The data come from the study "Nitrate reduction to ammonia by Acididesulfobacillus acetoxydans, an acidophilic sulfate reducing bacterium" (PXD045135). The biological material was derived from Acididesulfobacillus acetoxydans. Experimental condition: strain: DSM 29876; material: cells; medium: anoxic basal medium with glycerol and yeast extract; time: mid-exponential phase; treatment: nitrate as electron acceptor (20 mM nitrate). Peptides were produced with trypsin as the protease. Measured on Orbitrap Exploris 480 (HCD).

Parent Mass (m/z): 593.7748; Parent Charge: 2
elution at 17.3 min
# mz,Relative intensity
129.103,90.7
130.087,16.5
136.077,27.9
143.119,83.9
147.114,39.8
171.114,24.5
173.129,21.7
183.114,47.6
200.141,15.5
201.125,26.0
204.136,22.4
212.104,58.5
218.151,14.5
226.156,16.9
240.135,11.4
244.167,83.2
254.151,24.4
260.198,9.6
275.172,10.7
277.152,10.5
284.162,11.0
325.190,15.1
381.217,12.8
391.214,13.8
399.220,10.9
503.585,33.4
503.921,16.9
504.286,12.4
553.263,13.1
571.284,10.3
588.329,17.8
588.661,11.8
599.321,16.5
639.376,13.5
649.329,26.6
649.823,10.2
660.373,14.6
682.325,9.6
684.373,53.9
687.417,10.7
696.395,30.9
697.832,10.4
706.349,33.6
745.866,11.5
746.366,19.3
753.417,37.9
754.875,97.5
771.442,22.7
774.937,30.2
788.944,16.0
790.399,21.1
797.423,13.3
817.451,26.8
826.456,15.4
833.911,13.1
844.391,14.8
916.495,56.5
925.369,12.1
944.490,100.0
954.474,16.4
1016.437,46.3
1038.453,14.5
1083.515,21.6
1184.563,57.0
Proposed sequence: GLGDYQGDYKA (prob. 99%)
Modified residues: none; Chemical formula: C52H75N13O19; Precursor mass error: +4.1 ppm; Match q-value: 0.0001; Source protein: tRNA-dihydrouridine synthase (DEACI_0559, A0A8S0Y1T3); Location: 315-325; Taxon: Acididesulfobacillus acetoxydans; Order taken from the database: G1-L2, G3-D4, Y5-Q6, G7-D8, K10-A11
Peak assignments: a2 = 143.119 | y9 = 1016.437 | imm. Y = 136.077 | y2-NH3 = 201.125 | b2 = 171.114 | a3 = 200.141 | y7 = 844.391 | y2 = 218.151 | y5 = 553.263 | y3 = 381.217
Looks chimeric with: GREDILPYPK, charge 2, m/z 594.33; its peaks: y1 = 147.114 | y2 = 244.167 | y4 = 504.286 | b5 = 571.284 | b6 = 684.373 | b8 = 944.490